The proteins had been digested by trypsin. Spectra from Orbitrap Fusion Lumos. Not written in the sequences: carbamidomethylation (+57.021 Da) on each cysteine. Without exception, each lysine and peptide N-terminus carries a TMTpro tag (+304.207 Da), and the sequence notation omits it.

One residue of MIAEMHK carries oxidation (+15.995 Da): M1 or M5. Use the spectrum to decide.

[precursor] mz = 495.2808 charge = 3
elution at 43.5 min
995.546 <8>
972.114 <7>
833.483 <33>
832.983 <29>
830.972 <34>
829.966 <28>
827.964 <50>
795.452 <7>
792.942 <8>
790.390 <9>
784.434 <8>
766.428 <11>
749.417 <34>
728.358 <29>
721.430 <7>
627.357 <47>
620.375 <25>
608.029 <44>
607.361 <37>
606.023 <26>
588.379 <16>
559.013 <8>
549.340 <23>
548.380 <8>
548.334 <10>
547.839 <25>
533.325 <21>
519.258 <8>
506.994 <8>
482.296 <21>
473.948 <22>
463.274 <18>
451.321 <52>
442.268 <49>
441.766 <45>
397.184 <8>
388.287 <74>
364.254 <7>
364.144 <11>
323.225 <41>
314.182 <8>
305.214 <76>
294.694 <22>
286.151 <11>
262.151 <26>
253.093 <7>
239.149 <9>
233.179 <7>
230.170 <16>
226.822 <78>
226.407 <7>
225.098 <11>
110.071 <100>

Compatible with b2 at 549.340, b3 at 620.375 and b4 at 749.417: M5. Not compatible: M1. The modification sits at M5, so the peptide is MIAEM[+15.9949]HK.

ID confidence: 98%
Matched peaks:
110.07 imm. H
294.69 y2²⁺
305.21 cleaved tag
451.32 y1
473.95 precursor-CH4SO³⁺
549.34 b2
588.38 y2
620.38 b3
749.42 b4